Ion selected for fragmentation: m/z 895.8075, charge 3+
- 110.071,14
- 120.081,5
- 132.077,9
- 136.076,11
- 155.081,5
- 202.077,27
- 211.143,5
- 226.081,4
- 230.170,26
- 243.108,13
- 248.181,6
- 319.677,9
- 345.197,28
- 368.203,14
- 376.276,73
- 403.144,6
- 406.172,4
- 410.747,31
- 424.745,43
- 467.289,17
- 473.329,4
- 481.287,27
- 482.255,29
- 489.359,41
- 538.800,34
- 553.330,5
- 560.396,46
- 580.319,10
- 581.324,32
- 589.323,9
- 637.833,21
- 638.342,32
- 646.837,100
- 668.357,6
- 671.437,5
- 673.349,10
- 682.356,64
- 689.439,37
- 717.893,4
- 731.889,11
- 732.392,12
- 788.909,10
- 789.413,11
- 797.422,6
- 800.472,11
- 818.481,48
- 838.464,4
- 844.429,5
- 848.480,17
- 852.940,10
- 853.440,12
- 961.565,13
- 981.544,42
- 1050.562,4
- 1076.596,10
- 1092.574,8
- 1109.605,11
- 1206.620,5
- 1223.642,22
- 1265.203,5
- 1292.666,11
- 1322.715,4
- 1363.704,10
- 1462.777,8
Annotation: 376.276 = y1 | 489.359 = y2 | 560.396 = y3 | 689.439 = y4 | 818.481 = y5 | 981.544 = y6 | 1109.605 = y7 | 1223.642 = y8 | 1322.715 = y9 | 345.197 = b1 | 482.255 = b2 | 581.324 = b3 | 638.342 = b4 | 319.677 = b4++ | 368.203 = b5++ | 848.480 = b6 | 424.745 = b6++ | 961.565 = b7 | 481.287 = b7++ | 1076.596 = b8 | 538.800 = b8++ | 589.323 = b9++ | 1292.666 = b10 | 646.837 = b10++ | 1363.704 = b11 | 682.356 = b11++ | 1462.777 = b12 | 731.889 = b12++ | 788.909 = b13++ | 852.940 = b14++ | 800.472 = y5-H2O | 1092.574 = y7-NH3 | 1206.620 = y8-NH3 | 580.319 = b9-H2O++ | 637.833 = b10-H2O++ | 673.349 = b11-H2O++ | 844.429 = b14-NH3++ | 553.330 = a3 | 155.081 = int. GP | 211.143 = int. PL | 243.108 = int. NQ | 403.144 = int. DTDA | 406.172 = int. NQY | 110.071 = imm(H) | 136.076 = imm(Y) | 230.170 = tag ion | 732.392 = b12++ isotope | 789.413 = b13++ isotope | 853.440 = b14++ isotope
Putative peptide: [+229.1629]-N[+0.9840]HVGPLIDTDAVNQYEEAIK[+229.1629] (firm)
PTMs: a TMT 6/10/11-plex tag on the N-terminus, deamidation on N1 and a TMT 6/10/11-plex tag on K20; Precursor mass error: -2.1 ppm; Matched intensity: 88%; Backbone bonds with an ion: 19 of 19; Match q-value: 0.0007; Neutral mass: 2684.401 Da; Order not fixed by the main ion series: none

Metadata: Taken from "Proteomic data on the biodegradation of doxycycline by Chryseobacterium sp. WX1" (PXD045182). The sample was obtained from Chryseobacterium sp. P567. The peptides come from proteins digested with trypsin. Acquisition details: instrument Orbitrap Exploris 480, fragmentation HCD.